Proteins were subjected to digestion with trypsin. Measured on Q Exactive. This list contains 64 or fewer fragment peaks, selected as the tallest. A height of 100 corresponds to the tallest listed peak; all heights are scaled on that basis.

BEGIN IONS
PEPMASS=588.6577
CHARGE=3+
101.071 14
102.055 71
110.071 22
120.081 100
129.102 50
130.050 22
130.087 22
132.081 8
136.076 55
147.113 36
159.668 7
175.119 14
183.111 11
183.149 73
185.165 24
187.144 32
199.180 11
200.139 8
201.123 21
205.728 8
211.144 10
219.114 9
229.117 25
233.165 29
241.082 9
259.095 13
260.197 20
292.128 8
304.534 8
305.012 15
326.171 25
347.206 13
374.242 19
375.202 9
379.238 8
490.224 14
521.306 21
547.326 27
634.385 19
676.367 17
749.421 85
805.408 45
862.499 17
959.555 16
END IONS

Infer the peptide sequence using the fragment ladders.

Precursor neutral mass is 1762.951 Da (m/z 588.6577, charge state 3+).

y series from the C-terminal end, starting value H2O + H+ (19.018):
y1 147.113: +128.095 = K
y2 260.197: +113.084 = L/I
y3 374.242: +114.045 = N
y4 521.306: +147.064 = F
y5 634.385: +113.079 = L/I
y6 749.421: +115.036 = D
y7 862.499: +113.078 = L/I
y8 959.555: +97.056 = P
From the final y ion to the whole peptide (MH+): 804.40 = residues left unassigned

The b-ion series, read from the N-terminus, with a start of 1.007 (one proton):
b2 200.139: +199.132 = a gap consistent with A + K
b3 347.206: +147.067 = F
b5 547.326: +200.120 = a gap consistent with L/I + S, or T + V
b6 676.367: +129.041 = E
b7 805.408: +129.041 = E

So far the sequence reads [199.132]F[200.120]EEPLDLFNLK, with masses in place of the unread parts. I and L are not distinguished.

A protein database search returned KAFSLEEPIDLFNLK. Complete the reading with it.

The gap of 199.132 is KA, calculated 199.132.
The gap of 200.120 is SL, calculated 200.116.
Calculated mass 1762.951 Da; observed 1762.951 Da.

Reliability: high
Ion assignments: {"y1": 147.113, "y2": 260.197, "y3": 374.242, "y4": 521.306, "y5": 634.385, "y6": 749.421, "y7": 862.499, "y8": 959.555, "b2": 200.139, "b3": 347.206, "b5": 547.326, "b6": 676.367, "b7": 805.408, "y1-H2O": 129.102, "y1-NH3": 130.087, "b2-NH3": 183.111, "int(PI-CO)": 183.149, "int(SL)": 201.123, "int(PI)": 211.144, "int(AF)": 219.114, "int(ID)": 229.117, "int(PID)": 326.171, "int(LFN)": 375.202, "imm(E)": 102.055, "imm(F)": 120.081}